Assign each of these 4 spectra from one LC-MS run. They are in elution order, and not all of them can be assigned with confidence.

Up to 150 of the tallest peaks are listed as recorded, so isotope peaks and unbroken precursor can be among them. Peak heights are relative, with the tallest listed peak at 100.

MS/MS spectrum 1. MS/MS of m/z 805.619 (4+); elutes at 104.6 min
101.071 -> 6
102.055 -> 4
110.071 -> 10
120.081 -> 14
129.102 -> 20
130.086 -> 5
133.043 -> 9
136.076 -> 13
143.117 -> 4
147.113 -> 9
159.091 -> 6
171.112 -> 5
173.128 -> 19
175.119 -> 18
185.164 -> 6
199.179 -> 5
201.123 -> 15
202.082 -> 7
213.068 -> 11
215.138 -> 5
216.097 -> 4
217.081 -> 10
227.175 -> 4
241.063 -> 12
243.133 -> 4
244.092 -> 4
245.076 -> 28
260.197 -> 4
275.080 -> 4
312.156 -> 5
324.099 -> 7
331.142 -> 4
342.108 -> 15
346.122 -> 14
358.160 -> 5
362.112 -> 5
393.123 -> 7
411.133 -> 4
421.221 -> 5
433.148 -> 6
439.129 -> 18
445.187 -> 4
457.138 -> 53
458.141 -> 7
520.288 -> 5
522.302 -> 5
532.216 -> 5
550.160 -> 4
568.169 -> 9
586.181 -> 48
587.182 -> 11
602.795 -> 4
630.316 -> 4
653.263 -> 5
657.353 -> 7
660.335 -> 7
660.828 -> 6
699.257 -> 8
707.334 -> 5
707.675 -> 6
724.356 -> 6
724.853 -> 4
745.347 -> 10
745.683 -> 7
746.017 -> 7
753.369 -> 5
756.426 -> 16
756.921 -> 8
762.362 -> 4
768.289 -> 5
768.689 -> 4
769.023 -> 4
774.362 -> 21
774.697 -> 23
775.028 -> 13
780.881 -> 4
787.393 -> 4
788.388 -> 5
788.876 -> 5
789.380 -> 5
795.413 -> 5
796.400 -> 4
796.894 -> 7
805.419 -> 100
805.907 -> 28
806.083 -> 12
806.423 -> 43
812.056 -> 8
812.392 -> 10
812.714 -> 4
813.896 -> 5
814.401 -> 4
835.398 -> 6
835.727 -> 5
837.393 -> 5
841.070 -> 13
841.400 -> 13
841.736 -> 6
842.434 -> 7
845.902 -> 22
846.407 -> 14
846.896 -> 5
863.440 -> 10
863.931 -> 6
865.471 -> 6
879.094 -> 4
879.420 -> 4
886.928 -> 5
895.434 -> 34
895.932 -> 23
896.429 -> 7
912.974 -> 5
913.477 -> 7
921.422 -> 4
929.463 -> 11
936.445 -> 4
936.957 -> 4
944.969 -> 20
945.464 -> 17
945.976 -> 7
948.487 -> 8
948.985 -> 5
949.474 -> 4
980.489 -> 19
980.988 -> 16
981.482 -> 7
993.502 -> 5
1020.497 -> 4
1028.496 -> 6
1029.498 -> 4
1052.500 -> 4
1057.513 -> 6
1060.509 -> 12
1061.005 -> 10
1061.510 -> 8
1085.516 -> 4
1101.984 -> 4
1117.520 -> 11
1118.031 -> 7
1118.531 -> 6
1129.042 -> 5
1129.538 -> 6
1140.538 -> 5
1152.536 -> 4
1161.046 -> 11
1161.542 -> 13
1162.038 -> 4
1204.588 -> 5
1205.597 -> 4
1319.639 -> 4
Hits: {"C[+39.9949]PTDELSLSNC[+57.0215]AVVNEKDFQSGQHVM[+15.9949]VR": "leaning"}
What each peak is: 101.071 [Q immonium]; 102.055 [E immonium]; 110.071 [H immonium]; 120.081 [F immonium]; 133.043 [C(cam) immonium]; 143.117 [internal-AV-CO]; 171.112 [internal-AV]; 173.128 [internal-LS-CO]; 175.119 [y1]; 201.123 [internal-LS]; 202.082 [internal-SN]; 213.068 [a2]; 215.138 [internal-EL-CO]; 216.097 [internal-QS]; 217.081 [internal-TD]; 241.063 [b2]; 243.133 [internal-EL]; 244.092 [internal-NE]; 245.076 [internal-DE]; 275.080 [internal-NC[+57.0215]]; 324.099 [b3-H2O]; 331.142 [internal-C[+57.0215]AV]; 342.108 [b3]; 346.122 [internal-TDE]; 358.160 [internal-DEL]; 362.112 [internal-SNC[+57.0215]]; 421.221 [y3]; 433.148 [internal-SNC[+57.0215]A]; 439.129 [b4-H2O]; 445.187 [internal-NC[+57.0215]AV]; 457.138 [b4]; 458.141 [b4 M+1]; 520.288 [y4]; 568.169 [b5-H2O]; 586.181 [b5]; 587.182 [b5 M+1]; 602.795 [y10²⁺]; 630.316 [y16³⁺]; 657.353 [y5]; 699.257 [b6]; 707.334 [y18³⁺]; 707.675 [y18³⁺ M+1]; 724.356 [y12²⁺]; 724.853 [y12²⁺ M+1]; 745.347 [y19³⁺]; 745.683 [y19³⁺ M+1]; 746.017 [y19³⁺ M+2]; 768.289 [b7-H2O]; 774.362 [y20³⁺]; 774.697 [y20³⁺ M+1]; 775.028 [y20³⁺ M+2]; 788.876 [y13²⁺]; 789.380 [y13²⁺ M+1]; 812.056 [y21³⁺]; 812.392 [y21³⁺ M+1]; 813.896 [y14-CH4SO²⁺]; 814.401 [y14-CH4SO²⁺ M+1]; 837.393 [y14-NH3²⁺]; 841.070 [y22³⁺]; 841.400 [y22³⁺ M+1]; 841.736 [y22³⁺ M+2]; 842.434 [y7]; 845.902 [y14²⁺]; 846.407 [y14²⁺ M+1]; 863.440 [y15-CH4SO²⁺]; 886.928 [y15-NH3²⁺]; 895.434 [y15²⁺]; 895.932 [y15²⁺ M+1]; 896.429 [y15²⁺ M+2]; 912.974 [y16-CH4SO²⁺]; 913.477 [y16-CH4SO²⁺ M+1]; 929.463 [y8]; 936.445 [y16-NH3²⁺]; 944.969 [y16²⁺]; 945.464 [y16²⁺ M+1]; 948.487 [y17-CH4SO²⁺]; 948.985 [y17-CH4SO²⁺ M+1]; 980.489 [y17²⁺]; 980.988 [y17²⁺ M+1]; 981.482 [y17²⁺ M+2]; 1057.513 [y9]; 1060.509 [y18²⁺]; 1061.005 [y18²⁺ M+1]; 1061.510 [y18²⁺ M+2]; 1117.520 [y19²⁺]; 1118.031 [y19²⁺ M+1]; 1118.531 [y19²⁺ M+2]; 1129.042 [y20-CH4SO²⁺]; 1129.538 [y20-CH4SO²⁺ M+1]; 1152.536 [y20-NH3²⁺]; 1161.046 [y20²⁺]; 1161.542 [y20²⁺ M+1]; 1162.038 [y20²⁺ M+2]; 1204.588 [y10]; 1205.597 [y10 M+1]; 1319.639 [y11]

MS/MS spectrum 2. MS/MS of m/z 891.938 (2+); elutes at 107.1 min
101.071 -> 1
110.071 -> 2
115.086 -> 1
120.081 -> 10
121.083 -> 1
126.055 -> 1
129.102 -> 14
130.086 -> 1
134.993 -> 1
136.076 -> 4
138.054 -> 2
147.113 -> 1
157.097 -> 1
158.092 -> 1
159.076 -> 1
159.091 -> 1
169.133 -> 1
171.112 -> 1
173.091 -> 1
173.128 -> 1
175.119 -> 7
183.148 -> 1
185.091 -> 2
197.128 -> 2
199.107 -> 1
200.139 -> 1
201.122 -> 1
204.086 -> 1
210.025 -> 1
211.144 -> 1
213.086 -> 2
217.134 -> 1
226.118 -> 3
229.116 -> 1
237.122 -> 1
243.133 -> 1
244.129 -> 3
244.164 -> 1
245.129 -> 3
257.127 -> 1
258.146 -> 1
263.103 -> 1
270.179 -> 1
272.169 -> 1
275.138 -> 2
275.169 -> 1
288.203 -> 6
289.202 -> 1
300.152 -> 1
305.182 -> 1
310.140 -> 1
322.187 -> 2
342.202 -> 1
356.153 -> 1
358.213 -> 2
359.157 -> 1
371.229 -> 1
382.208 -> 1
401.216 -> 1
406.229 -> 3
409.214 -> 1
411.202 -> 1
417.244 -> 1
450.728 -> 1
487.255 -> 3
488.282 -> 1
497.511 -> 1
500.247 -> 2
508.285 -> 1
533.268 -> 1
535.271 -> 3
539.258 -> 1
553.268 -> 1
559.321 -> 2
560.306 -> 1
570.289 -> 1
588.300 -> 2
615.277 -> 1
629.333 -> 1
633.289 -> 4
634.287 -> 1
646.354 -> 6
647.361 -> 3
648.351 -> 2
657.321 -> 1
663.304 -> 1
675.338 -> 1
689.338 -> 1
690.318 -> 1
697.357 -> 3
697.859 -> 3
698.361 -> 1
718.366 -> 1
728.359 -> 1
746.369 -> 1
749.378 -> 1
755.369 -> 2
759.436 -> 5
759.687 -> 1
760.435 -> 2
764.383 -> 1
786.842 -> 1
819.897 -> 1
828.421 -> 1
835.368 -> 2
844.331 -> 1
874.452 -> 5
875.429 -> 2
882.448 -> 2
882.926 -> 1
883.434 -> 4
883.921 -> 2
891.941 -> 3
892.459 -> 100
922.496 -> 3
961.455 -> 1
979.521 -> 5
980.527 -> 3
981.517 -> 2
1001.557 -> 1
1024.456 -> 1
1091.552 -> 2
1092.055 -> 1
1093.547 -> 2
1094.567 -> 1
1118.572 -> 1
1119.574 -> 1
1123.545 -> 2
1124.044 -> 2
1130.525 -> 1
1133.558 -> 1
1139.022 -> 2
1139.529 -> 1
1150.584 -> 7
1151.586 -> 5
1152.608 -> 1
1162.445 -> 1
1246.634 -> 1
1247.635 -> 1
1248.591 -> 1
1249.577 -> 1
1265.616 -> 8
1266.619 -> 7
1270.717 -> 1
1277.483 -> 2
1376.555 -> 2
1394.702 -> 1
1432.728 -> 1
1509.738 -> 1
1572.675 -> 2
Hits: {"[+27.9949]-VFDKDGNGYISAAELR": "fairly confident"}
Modified residues: formylation on the N-terminus | Theoretical neutral mass: 1781.8584 Da | Residues whose order the peaks leave open: V1-F2
What each peak is: 120.081 [F immonium]; 121.083 [F immonium M+1]; 136.076 [Y immonium]; 158.092 [y1-NH3]; 159.076 [internal-SA]; 173.128 [internal-IS-CO]; 175.119 [y1]; 201.122 [internal-IS]; 243.133 [internal-EL]; 244.129 [internal-DK]; 257.127 [b2-H2O]; 263.103 [internal-FD]; 275.138 [b2]; 288.203 [y2]; 359.157 [internal-DKD]; 417.244 [y3]; 488.282 [y4]; 500.247 [b4-H2O]; 559.321 [y5]; 615.277 [b5-H2O]; 629.333 [y6-NH3]; 633.289 [b5]; 634.287 [b5 M+1]; 646.354 [y6]; 647.361 [y6 M+1]; 690.318 [b6]; 697.357 [y13²⁺]; 697.859 [y13²⁺ M+1]; 698.361 [y13²⁺ M+2]; 746.369 [y14-NH3²⁺]; 759.436 [y7]; 760.435 [y7 M+1]; 819.897 [y15-NH3²⁺]; 882.926 [precursor-H2O²⁺]; 883.434 [precursor-NH3²⁺]; 891.941 [precursor²⁺]; 922.496 [y8]; 979.521 [y9]; 980.527 [y9 M+1]; 1093.547 [y10]; 1133.558 [y11-NH3]; 1150.584 [y11]; 1151.586 [y11 M+1]; 1248.591 [y12-NH3]; 1265.616 [y12]; 1266.619 [y12 M+1]

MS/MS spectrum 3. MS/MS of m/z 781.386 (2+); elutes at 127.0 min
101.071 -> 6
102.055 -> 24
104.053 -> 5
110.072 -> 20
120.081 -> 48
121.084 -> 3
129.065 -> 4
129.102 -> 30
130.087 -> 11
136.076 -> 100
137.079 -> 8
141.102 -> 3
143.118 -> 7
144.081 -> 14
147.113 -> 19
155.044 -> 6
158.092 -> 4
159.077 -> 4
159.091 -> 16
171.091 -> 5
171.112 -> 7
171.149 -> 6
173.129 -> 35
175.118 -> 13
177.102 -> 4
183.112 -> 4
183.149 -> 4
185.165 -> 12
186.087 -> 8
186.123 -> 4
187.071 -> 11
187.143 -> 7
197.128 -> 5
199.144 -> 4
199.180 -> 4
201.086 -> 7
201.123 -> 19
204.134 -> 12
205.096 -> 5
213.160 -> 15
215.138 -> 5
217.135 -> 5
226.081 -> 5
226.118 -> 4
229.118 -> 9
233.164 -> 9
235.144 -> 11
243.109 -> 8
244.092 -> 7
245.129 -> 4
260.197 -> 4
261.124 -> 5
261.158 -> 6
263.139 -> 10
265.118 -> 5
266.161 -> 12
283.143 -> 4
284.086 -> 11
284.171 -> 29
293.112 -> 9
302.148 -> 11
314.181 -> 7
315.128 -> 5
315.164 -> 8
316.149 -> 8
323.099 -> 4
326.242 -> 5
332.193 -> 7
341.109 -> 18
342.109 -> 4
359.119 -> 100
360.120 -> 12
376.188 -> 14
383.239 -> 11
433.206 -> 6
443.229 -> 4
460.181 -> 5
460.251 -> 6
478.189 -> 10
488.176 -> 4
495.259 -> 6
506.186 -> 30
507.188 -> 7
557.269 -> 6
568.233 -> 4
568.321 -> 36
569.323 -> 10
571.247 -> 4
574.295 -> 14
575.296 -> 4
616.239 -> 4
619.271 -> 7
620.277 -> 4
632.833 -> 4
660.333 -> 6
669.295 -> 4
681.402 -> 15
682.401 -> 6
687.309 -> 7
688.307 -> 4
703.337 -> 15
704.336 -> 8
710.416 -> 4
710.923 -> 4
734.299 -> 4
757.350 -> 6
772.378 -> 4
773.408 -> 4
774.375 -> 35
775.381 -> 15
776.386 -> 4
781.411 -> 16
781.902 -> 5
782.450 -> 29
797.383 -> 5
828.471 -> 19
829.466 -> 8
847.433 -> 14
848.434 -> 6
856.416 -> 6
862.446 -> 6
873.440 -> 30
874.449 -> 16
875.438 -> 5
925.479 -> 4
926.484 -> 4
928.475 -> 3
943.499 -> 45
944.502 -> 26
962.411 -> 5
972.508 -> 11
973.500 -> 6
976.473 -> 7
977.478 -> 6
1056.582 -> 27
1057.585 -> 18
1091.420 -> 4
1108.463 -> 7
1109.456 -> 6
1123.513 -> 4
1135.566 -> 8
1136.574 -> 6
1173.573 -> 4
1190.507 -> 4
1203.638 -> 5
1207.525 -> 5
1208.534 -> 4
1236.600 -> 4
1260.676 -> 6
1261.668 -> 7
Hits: {"[+27.9949]-SGEGFIDFIGQVHK": "tentative", "S[+27.9949]GEGFIDFIGQVHK": "doubtful"}
Localization is not certain.
What each peak is, taking the likeliest candidate: 101.071 [Q immonium]; 102.055 [E immonium]; 110.072 [H immonium]; 120.081 [F immonium]; 121.084 [F immonium M+1]; 129.102 [y1-H2O]; 130.087 [y1-NH3]; 147.113 [y1]; 155.044 [b2-H2O]; 226.081 [internal-GEG-H2O]; 244.092 [internal-GEG]; 266.161 [y2-H2O]; 284.086 [b3-H2O]; 284.171 [y2]; 341.109 [b4-H2O]; 342.109 [b4-H2O M+1]; 359.119 [b4]; 360.120 [b4 M+1]; 376.188 [internal-FID]; 383.239 [y3]; 433.206 [internal-GFID]; 478.189 [a5]; 488.176 [b5-H2O]; 506.186 [b5]; 507.188 [b5 M+1]; 568.321 [y5]; 569.323 [y5 M+1]; 619.271 [b6]; 620.277 [b6 M+1]; 681.402 [y6]; 682.401 [y6 M+1]; 734.299 [b7]; 772.378 [precursor-H2O²⁺]; 828.471 [y7]; 925.479 [y8-H2O]; 943.499 [y8]; 944.502 [y8 M+1]; 1056.582 [y9]; 1057.585 [y9 M+1]; 1260.676 [y11]

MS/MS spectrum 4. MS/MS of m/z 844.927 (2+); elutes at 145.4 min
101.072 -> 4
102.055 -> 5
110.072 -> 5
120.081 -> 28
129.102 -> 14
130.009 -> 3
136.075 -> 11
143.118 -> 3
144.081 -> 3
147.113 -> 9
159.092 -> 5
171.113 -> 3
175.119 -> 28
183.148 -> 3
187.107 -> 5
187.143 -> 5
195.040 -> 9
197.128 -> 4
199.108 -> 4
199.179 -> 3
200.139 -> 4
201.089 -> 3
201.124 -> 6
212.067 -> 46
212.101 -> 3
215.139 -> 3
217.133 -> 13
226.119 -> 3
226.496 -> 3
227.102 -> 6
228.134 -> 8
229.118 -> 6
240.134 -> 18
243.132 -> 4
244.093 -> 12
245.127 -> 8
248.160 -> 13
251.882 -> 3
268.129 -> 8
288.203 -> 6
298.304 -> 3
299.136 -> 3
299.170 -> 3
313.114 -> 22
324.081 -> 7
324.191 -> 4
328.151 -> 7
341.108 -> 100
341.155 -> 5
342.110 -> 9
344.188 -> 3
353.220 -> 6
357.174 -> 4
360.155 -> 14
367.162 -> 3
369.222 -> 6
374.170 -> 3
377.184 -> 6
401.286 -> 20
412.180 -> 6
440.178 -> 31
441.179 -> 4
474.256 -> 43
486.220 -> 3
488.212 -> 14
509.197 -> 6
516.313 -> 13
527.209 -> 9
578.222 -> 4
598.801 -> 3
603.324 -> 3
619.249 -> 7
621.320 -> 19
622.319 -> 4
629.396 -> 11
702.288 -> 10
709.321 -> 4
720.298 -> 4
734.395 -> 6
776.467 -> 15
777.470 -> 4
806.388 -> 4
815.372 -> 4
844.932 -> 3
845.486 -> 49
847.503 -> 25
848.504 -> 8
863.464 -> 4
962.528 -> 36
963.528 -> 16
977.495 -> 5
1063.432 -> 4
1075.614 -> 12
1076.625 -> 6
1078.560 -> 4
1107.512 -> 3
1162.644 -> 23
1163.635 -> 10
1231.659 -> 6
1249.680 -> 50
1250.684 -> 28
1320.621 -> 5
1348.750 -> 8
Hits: {"ND[-18.0106]EVSSLDAFLDLIR": "fairly confident"}
Modified residues: dehydration on D2 | Theoretical neutral mass: 1687.8417 Da | Residues whose order the peaks leave open: N1-D2
What each peak is: 102.055 [E immonium]; 120.081 [F immonium]; 175.119 [y1]; 187.107 [internal-VS]; 195.040 [b2-NH3]; 201.124 [internal-SL]; 212.067 [b2]; 229.118 [internal-EV]; 288.203 [y2]; 313.114 [a3]; 324.081 [b3-NH3]; 341.108 [b3]; 342.110 [b3 M+1]; 401.286 [y3]; 412.180 [a4]; 440.178 [b4]; 441.179 [b4 M+1]; 509.197 [b5-H2O]; 516.313 [y4]; 527.209 [b5]; 629.396 [y5]; 709.321 [b7-H2O]; 776.467 [y6]; 777.470 [y6 M+1]; 844.932 [precursor²⁺]; 847.503 [y7]; 848.504 [y7 M+1]; 962.528 [y8]; 963.528 [y8 M+1]; 1075.614 [y9]; 1076.625 [y9 M+1]; 1162.644 [y10]; 1231.659 [y11-H2O]; 1249.680 [y11]; 1250.684 [y11 M+1]; 1348.750 [y12]

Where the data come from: The origin of the sample is Mus musculus. Label-free quantitative proteomics of integral membrane fractions from brain and other organs of adult wild-type mice, used to compare the abundance of calcium transport systems (PMCA, NCX, SERCA) across tissues. There is one run per tissue. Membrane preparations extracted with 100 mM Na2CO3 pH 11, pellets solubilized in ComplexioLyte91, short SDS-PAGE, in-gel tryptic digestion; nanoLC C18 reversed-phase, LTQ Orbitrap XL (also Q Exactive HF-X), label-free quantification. Conditions of this sample: genotype: wild type; material: forebrain; extract: integral membrane fraction (carbonate-extracted); time: adult. Digested with trypsin.